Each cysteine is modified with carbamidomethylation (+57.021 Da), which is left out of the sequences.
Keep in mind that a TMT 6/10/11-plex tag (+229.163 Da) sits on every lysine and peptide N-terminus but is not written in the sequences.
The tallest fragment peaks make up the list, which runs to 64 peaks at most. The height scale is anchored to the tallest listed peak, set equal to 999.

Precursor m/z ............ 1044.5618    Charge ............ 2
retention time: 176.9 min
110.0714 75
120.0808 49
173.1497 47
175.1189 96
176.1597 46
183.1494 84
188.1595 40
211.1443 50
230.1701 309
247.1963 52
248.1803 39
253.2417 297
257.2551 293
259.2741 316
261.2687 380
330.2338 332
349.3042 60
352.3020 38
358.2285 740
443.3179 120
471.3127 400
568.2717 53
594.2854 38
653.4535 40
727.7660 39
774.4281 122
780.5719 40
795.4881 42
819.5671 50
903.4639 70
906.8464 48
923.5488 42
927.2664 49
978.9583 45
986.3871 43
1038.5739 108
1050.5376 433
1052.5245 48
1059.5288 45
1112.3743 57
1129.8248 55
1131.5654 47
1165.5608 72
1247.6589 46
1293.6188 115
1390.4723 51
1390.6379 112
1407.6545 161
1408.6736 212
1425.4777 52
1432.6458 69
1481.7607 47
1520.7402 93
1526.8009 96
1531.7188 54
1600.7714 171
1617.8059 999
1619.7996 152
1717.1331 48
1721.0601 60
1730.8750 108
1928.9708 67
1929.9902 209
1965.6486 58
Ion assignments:
* 120.08 = F immonium
* 175.12 = y1+
* 183.15 = int(LP-CO)
* 211.14 = int(LP)
* 230.17 = tag ion
* 330.23 = a1+
* 358.23 = b1+
* 443.32 = a2+
* 471.31 = b2+
* 568.27 = int(PINGAD)
* 774.43 = y6+
* 795.49 = b5+
* 903.46 = y7+
* 923.55 = b7+
* 1038.57 = b8+
* 1050.54 = y8+
* 1165.56 = y9+
* 1293.62 = y11+
* 1390.64 = y12-NH3+
* 1407.65 = y12+
* 1520.74 = y13+
* 1600.77 = y14-NH3+
* 1617.81 = y14+
* 1730.88 = y15+
Top hit: QLPINGADFENVCILR
Match confidence: confident, 99%
Calculated monoisotopic mass: 2087.1037 Da | Bond coverage: 10 of 15 | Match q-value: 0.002 | Source protein: Rieske domain-containing protein (MGAL_10B086507, A0A8B6CDT6) | Protein positions: 626-641 | Measured neutral mass: 2087.109 Da | Stretches of unproven order: G6-A7, N11-L15

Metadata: Origin (species): Mytilus galloprovincialis. Conditions of this sample: run type: fraction series; material: gills; mixed conditions: control, solvent control (acetone) and TDCPP 10 µg/L at 7 and 28 days; extract: high pH reversed-phase peptide fraction; fraction: fraction 5. Proteins were cut into peptides with trypsin. Acquisition was done on LTQ Orbitrap Elite.